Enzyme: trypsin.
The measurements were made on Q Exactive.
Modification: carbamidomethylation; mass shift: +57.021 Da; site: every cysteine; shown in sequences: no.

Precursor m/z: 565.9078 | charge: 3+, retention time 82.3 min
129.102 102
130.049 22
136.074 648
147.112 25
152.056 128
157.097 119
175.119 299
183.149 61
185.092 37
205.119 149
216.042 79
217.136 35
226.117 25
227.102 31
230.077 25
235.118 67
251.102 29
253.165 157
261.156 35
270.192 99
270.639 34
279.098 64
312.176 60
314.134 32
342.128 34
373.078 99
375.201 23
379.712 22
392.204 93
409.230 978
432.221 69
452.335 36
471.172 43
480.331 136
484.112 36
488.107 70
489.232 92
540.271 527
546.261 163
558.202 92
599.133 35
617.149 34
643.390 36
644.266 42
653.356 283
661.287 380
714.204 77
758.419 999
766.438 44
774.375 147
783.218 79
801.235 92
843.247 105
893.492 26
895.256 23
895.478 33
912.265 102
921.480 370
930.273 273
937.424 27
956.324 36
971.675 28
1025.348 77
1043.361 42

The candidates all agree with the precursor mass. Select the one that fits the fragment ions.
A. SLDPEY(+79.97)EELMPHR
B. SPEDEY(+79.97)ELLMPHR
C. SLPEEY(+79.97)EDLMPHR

B
Number of matched b and y ions: 8 for A, 15 for B and 8 for C.

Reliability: 99%
Identified fragments: Y immonium = 136.07 | a2 = 157.10 | y1 = 175.12 | b2 = 185.09 | y3^2 = 205.12 | Y(ph) immonium = 216.04 | PE internal = 227.10 | PH internal = 235.12 | y4^2 = 270.64 | y2 = 312.18 | b3 = 314.13 | PED internal = 342.13 | EY(+79.97) internal = 373.08 | y3-17 = 392.20 | y3 = 409.23 | PEDE internal = 471.17 | DEY(+79.97) internal = 488.11 | y4 = 540.27 | b5 = 558.20 | EDEY(+79.97) internal = 617.15 | y5 = 653.36 | PEDEY(+79.97) internal = 714.20 | y6 = 766.44 | b6-18 = 783.22 | b6 = 801.24 | PEDEY(+79.97)E internal = 843.25 | y7 = 895.48 | b7-18 = 912.27 | b7 = 930.27 | b8-18 = 1025.35 | b8 = 1043.36
Probably mixed in: LRPIYDYLDNGNNK (3+), giving y1 = 147.11 | y2 = 261.16 | b2 = 270.19 | y3 = 375.20 | y4 = 432.22 | b4 = 480.33 | y5 = 546.26 | b5 = 643.39 | y6 = 661.29 | b6 = 758.42 | y7 = 774.38 | b7 = 921.48